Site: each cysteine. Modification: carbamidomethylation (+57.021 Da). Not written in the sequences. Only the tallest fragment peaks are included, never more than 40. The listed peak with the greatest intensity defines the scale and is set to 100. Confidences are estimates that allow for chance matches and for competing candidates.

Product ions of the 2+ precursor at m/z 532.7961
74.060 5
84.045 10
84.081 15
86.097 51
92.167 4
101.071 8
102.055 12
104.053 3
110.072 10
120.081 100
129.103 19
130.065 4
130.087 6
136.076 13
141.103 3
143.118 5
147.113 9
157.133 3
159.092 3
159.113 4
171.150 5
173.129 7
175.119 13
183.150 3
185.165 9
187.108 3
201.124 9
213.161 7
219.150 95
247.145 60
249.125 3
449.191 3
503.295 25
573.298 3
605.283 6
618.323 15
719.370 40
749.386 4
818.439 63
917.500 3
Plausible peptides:
- FVVTDGGITR (0.99)
PTMs: none
Calculated monoisotopic mass: 1063.5662 Da
Precursor error: +10.7 ppm
Matched intensity: 73%
Bonds covered: 6 of 9
From protein: Voltage-dependent calcium channel subunit alpha-2/delta-1 (Cacna2d1, O08532)
Protein positions: 733-742
Organism: Mus musculus
Order not shown by the fragments: G6-T9
Peak labels:
175.119: y1
503.295: y5
618.323: y6
719.370: y7
818.439: y8
917.500: y9
247.145: b2
219.150: a2
173.129: int(VT-CO)
201.124: int(VT)
74.060: immonium T
86.097: immonium L/I
120.081: immonium F

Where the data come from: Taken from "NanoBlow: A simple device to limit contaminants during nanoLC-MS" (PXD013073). The material is from Mus musculus. The sample: material: brain tryptic digest; dose: 100 ng peptide injected. Protease used: trypsin. Mass spectrometer: Q Exactive. Fragmentation method: HCD.